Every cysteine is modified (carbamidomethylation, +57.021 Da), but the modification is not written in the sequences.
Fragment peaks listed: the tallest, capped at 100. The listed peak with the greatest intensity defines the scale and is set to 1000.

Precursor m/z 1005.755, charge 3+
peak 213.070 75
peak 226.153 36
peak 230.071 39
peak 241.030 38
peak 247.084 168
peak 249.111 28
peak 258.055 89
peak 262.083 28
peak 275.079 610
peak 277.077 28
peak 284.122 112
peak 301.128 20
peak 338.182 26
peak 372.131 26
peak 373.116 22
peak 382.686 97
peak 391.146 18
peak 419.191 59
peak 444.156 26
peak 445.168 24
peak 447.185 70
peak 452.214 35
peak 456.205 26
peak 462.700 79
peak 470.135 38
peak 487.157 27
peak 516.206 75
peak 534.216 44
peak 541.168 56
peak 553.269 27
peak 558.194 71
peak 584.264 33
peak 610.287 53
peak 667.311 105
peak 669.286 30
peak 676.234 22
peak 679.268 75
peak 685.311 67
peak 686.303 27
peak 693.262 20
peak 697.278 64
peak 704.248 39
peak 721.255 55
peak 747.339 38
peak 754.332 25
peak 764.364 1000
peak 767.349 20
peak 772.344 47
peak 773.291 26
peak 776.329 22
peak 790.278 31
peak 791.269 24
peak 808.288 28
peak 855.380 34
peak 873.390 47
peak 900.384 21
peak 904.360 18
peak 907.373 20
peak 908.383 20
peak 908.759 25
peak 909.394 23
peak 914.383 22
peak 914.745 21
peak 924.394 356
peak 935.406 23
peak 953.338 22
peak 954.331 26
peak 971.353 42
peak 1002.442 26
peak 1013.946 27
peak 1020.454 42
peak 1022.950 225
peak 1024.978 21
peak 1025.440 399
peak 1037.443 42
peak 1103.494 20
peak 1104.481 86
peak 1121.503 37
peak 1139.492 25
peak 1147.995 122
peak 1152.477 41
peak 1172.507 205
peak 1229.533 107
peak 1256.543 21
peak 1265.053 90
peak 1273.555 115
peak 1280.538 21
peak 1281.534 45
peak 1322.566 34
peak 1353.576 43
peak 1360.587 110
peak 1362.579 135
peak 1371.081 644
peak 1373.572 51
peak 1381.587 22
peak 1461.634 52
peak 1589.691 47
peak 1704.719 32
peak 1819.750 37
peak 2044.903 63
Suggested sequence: NCPDAYSYPKDDQTSTFTCPGGTNYR
Assignment confidence: 99%
Alternative assignments: none in contention
Mods: only the fixed ones; Formula: C127H183N35O47S2; Cleavages seen: 21 of 25; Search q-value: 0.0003; Precursor neutral mass: 3014.243 Da
Annotation: 338.182 -> y2 | 553.269 -> y4 | 610.287 -> y5 | 667.311 -> y6 | 764.364 -> y7 | 382.686 -> y7++ | 924.394 -> y8 | 462.700 -> y8++ | 1025.440 -> y9 | 1172.507 -> y10 | 1273.555 -> y11 | 1360.587 -> y12 | 1461.634 -> y13 | 1589.691 -> y14 | 1704.719 -> y15 | 1819.750 -> y16 | 2044.903 -> y18 | 1022.950 -> y18++ | 1104.481 -> y19++ | 1147.995 -> y20++ | 1229.533 -> y21++ | 1265.053 -> y22++ | 1322.566 -> y23++ | 1371.081 -> y24++ | 275.079 -> b2 | 372.131 -> b3 | 487.157 -> b4 | 558.194 -> b5 | 721.255 -> b6 | 808.288 -> b7 | 971.353 -> b8 | 747.339 -> y7-NH3 | 907.373 -> y8-NH3 | 1013.946 -> y18-H2O++ | 1139.492 -> y20-NH3++ | 1362.579 -> y24-NH3++ | 258.055 -> b2-NH3 | 470.135 -> b4-NH3 | 541.168 -> b5-NH3 | 790.278 -> b7-H2O | 791.269 -> b7-NH3 | 953.338 -> b8-H2O | 954.331 -> b8-NH3 | 247.084 -> a2 | 693.262 -> a6 | 226.153 -> internal PK | 262.083 -> internal TC | 284.122 -> internal PDA | 373.116 -> internal CPD | 447.185 -> internal PDAY | 456.205 -> internal PKDD | 534.216 -> internal PDAYS | 584.264 -> internal PKDDQ | 685.311 -> internal PKDDQT | 697.278 -> internal PDAYSY | 908.383 -> y8-NH3 iso1

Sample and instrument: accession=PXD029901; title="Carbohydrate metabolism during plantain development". This one is from Musa AAB Group. The sample: material: fruit pulp; extract: phenol extraction, ammonium acetate precipitation, tryptic digest. Peptides were produced with trypsin as the protease. Acquired on Q Exactive.